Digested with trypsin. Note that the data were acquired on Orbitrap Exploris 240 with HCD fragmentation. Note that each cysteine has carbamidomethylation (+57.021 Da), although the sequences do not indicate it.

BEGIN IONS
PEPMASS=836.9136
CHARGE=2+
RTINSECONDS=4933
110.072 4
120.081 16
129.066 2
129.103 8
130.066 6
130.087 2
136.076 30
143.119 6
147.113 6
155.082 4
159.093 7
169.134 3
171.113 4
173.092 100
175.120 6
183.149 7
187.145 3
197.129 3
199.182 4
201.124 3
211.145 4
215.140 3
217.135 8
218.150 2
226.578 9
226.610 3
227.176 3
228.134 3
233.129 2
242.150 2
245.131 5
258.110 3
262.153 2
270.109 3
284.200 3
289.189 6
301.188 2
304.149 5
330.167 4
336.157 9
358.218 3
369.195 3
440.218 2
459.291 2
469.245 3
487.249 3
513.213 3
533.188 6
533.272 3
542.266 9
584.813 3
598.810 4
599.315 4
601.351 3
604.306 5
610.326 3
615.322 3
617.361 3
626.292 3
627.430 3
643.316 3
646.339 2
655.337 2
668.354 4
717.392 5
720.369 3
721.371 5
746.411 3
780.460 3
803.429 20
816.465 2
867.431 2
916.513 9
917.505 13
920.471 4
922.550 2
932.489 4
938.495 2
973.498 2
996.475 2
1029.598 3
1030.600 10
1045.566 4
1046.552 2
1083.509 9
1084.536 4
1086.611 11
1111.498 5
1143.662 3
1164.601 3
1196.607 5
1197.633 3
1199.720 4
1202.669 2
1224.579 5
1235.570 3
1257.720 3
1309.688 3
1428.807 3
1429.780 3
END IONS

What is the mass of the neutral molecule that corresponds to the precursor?
1671.813 Da, where the mass equals 2 times (m/z − 1.00728).

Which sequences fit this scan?
VAGDGPLGEAEDLLYPG [very high, 99%]

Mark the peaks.
Imm-Y 136.076 | a2 143.119 | y2-H2O 155.082 | b2 171.113 | y2 173.092 | b3 228.134 | internal-GEA 258.110 | internal-DGP 270.109 | y3 336.157 | b7 610.326 | b10 867.431 | b11 996.475 | b12 1111.498 | b13 1224.579

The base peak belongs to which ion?
m/z 173.092 corresponds to y2, i.e. the last 2 residues (PG), charge 1+.

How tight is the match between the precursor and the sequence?
+8.0 ppm, based on a calculated m/z of 836.9069.

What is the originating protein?
Chlorophyll a-b binding protein, chloroplastic (LHB1B1, Q39142), residues 176 to 192; it is shared, with other genes numbering 2.